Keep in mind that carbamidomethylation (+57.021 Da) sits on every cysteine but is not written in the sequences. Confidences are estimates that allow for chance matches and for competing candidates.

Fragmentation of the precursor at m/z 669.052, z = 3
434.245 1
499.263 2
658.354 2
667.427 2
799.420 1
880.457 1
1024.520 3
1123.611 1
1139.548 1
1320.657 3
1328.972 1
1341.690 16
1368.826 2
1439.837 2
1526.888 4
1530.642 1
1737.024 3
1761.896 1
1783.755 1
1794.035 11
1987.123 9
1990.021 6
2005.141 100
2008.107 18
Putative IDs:
1. QT[Dehydrated]GPISATLVMTRPIKGPR	0.40
Observed mass: 2004.134 Da
Assignments: precursor (2005.141); y17 (1794.035); y14 (1526.888); y16 (1737.024); y13 (1439.837); y12 (1368.826); y6 (667.427)

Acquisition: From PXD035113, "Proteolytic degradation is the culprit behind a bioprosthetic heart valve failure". The sample derives from Homo sapiens. Proteins were digested with trypsin. Acquisition was done on maXis.